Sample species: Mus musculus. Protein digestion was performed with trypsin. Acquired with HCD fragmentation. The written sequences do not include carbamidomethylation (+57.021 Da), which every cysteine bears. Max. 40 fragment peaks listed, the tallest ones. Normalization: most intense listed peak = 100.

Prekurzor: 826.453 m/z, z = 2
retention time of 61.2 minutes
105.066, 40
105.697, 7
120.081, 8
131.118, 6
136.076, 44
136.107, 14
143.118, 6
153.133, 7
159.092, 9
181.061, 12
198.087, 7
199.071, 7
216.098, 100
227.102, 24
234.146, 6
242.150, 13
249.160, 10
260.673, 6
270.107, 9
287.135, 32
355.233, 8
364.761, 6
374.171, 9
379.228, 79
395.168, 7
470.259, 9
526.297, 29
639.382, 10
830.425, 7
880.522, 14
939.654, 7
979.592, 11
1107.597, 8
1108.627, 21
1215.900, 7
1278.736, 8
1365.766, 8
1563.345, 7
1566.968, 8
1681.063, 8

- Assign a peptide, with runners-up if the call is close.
  * SQASGIEVIQLFPEK(+6.02) [0.99]

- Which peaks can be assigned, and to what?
    153.133 y1
  379.228 y3
  526.297 y4
  639.382 y5
  880.522 y7
  979.592 y8
  1108.627 y9
  1278.736 y11
  1365.766 y12
  216.098 b2
  287.135 b3
  374.171 b4
  136.107 y1-NH3
  198.087 b2-H2O
  199.071 b2-NH3
  270.107 b3-NH3
  227.102 PE internal
  242.150 IQ internal
  355.233 IQL internal
  470.259 EVIQ internal
  120.081 F immonium